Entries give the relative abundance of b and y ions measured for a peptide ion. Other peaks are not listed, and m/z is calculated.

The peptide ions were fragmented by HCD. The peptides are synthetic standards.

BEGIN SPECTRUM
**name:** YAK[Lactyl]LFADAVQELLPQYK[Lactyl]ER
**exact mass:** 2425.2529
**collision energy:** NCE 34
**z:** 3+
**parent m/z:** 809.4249
Ion m/z | norm. int. | Ion
175.119 | 0.29 | y1
235.108 | 0.06 | b2
304.162 | 0.03 | y2
435.224 | 0.17 | b3
446.730 | 0.09 | y6^2
504.278 | 0.05 | y3
526.277 | 0.05 | b9^2
548.308 | 0.04 | b4
667.341 | 0.10 | y4
695.376 | 0.05 | b5
767.911 | 0.07 | b13^2
773.417 | 0.12 | y12^2
795.400 | 0.07 | y5
881.440 | 0.09 | b7
892.452 | 1.00 | y6
952.477 | 0.19 | b8
1005.536 | 0.18 | y7
1051.546 | 0.07 | b9
1118.620 | 0.11 | y8
1179.604 | 0.05 | b10
1247.663 | 0.10 | y9
1375.722 | 0.04 | y10
END SPECTRUM

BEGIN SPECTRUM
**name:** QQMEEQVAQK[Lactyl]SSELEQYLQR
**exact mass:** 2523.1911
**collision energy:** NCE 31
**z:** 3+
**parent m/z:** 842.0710
Ion m/z | norm. int. | Ion
175.119 | 1.00 | y1
257.124 | 0.09 | b2
290.166 | 0.03 | y4^2
303.178 | 0.15 | y2
388.165 | 0.04 | b3
416.262 | 0.07 | y3
475.259 | 0.03 | y7^2
517.208 | 0.11 | b4
539.780 | 0.05 | y8^2
579.325 | 0.57 | y4
583.296 | 0.04 | y9^2
636.798 | 0.03 | b10^2
646.250 | 0.02 | b5
680.314 | 0.02 | b11^2
707.383 | 0.35 | y5
774.309 | 0.28 | b6
836.426 | 0.59 | y6
844.893 | 0.05 | b14^2
873.377 | 0.20 | b7
944.414 | 0.07 | b8
949.510 | 0.39 | y7
1072.473 | 0.24 | b9
1078.553 | 0.09 | y8
1165.585 | 0.49 | y9
1252.617 | 0.26 | y10
1272.589 | 0.03 | b10
1446.653 | 0.09 | b12
1452.733 | 0.01 | y11
END SPECTRUM

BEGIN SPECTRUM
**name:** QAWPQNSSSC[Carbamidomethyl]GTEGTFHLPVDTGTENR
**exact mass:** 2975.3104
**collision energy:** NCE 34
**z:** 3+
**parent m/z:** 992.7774
Ion m/z | norm. int. | Ion
175.119 | 0.18 | y1
200.103 | 0.17 | b2
289.162 | 0.09 | y2
386.182 | 0.20 | b3
576.274 | 0.04 | y5
677.321 | 0.33 | y6
792.348 | 0.11 | y7
915.935 | 0.05 | y17^2
988.469 | 1.00 | y9
1101.553 | 0.19 | y10
1126.498 | 0.08 | y21^2
1183.519 | 0.07 | y22^2
1238.612 | 0.12 | y11
1296.075 | 0.12 | y24^2
1490.596 | 0.06 | b14
END SPECTRUM

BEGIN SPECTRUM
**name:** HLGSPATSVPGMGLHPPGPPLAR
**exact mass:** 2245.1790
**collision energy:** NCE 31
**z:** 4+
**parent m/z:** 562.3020
Ion m/z | norm. int. | Ion
175.119 | 0.18 | y1
246.156 | 0.01 | y2
246.632 | 0.15 | b5^2
251.150 | 0.11 | b2
282.150 | 0.14 | b6^2
308.172 | 0.05 | b3
332.674 | 0.02 | b7^2
354.214 | 0.05 | y7^2
376.190 | 0.05 | b8^2
395.204 | 0.19 | b4
402.740 | 0.20 | y8^2
466.255 | 0.21 | y14^3
471.269 | 0.05 | y9^2
528.289 | 0.01 | y16^3
546.280 | 0.05 | b17^3
556.322 | 0.04 | y11^2
563.294 | 1.00 | b6
565.287 | 0.11 | b18^3
621.842 | 0.08 | y12^2
650.353 | 0.14 | y13^2
664.341 | 0.08 | b7
698.880 | 0.96 | y14^2
707.420 | 0.13 | y7
748.414 | 0.02 | y15^2
751.373 | 0.12 | b8
791.930 | 0.02 | y16^2
804.473 | 0.60 | y8
842.454 | 0.02 | y17^2
850.442 | 0.06 | b9
941.532 | 0.08 | y9
947.495 | 0.01 | b10
998.525 | 0.01 | y21^2
1054.616 | 0.01 | y10
1111.637 | 0.01 | y11
END SPECTRUM

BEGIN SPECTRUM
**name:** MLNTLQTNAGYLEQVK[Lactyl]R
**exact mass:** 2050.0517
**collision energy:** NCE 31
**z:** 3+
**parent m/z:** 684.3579
Ion m/z | norm. int. | Ion
175.119 | 0.69 | y1
245.132 | 0.28 | b2
301.685 | 0.07 | y4^2
359.175 | 0.20 | b3
366.206 | 0.13 | y5^2
375.235 | 0.61 | y2
422.748 | 0.04 | y6^2
460.222 | 0.09 | b4
474.303 | 0.28 | y3
504.280 | 0.08 | y7^2
568.309 | 0.01 | y9^2
573.307 | 0.28 | b5
602.362 | 0.56 | y4
625.330 | 0.14 | y10^2
675.854 | 0.07 | y11^2
701.365 | 0.02 | b6
731.405 | 1.00 | y5
739.884 | 0.04 | y12^2
802.413 | 0.01 | b7
844.489 | 0.61 | y6
916.456 | 0.03 | b8
938.977 | 0.02 | b16^2
987.493 | 0.02 | b9
1007.552 | 0.20 | y7
1044.514 | 0.16 | b10
1064.573 | 0.24 | y8
1135.611 | 0.14 | y9
1207.578 | 0.04 | b11
1249.654 | 0.06 | y10
END SPECTRUM

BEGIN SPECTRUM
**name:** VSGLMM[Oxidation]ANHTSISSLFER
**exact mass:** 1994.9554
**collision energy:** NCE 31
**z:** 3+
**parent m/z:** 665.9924
Ion m/z | norm. int. | Ion
175.119 | 1.00 | y1
187.108 | 0.51 | b2
226.119 | 0.39 | y3^2
244.129 | 0.58 | b3
282.661 | 0.01 | y4^2
304.162 | 0.15 | y2
357.213 | 0.28 | b4
451.230 | 0.19 | y3
479.218 | 0.01 | b9^2
529.742 | 0.08 | b10^2
564.314 | 0.09 | y4
588.804 | 0.03 | y10^2
635.289 | 0.14 | b6
645.826 | 0.31 | y11^2
651.346 | 0.34 | y5
673.316 | 0.02 | b13^2
681.344 | 0.05 | y12^2
706.326 | 0.03 | b7
738.378 | 0.35 | y6
754.862 | 0.17 | y13^2
773.374 | 0.05 | b15^2
820.369 | 0.38 | b8
820.382 | 0.38 | y14^2
851.462 | 0.12 | y7
876.924 | 0.21 | y15^2
905.435 | 0.44 | y16^2
911.429 | 0.04 | b17^2
938.494 | 0.24 | y8
948.951 | 0.72 | y17^2
957.428 | 0.02 | b9
1039.542 | 0.20 | y9
1176.601 | 0.13 | y10
1290.644 | 0.06 | y11
1361.681 | 0.08 | y12
END SPECTRUM

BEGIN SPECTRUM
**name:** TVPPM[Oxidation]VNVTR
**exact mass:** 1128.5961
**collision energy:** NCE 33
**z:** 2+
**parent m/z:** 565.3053
Ion m/z | norm. int. | Ion
175.119 | 1.00 | y1
201.123 | 0.14 | b2
276.167 | 0.22 | y2
298.176 | 0.31 | b3
375.235 | 0.99 | y3
395.229 | 0.12 | b4
END SPECTRUM

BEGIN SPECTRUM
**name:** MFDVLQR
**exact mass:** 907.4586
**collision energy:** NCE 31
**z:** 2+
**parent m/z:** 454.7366
Ion m/z | norm. int. | Ion
175.119 | 0.36 | y1
258.169 | 0.02 | y4^2
279.116 | 0.15 | b2
303.178 | 0.10 | y2
389.216 | 0.03 | y6^2
394.143 | 0.15 | b3
416.262 | 0.23 | y3
493.212 | 0.02 | b4
515.330 | 0.32 | y4
606.296 | 0.01 | b5
630.357 | 1.00 | y5
777.425 | 0.46 | y6
END SPECTRUM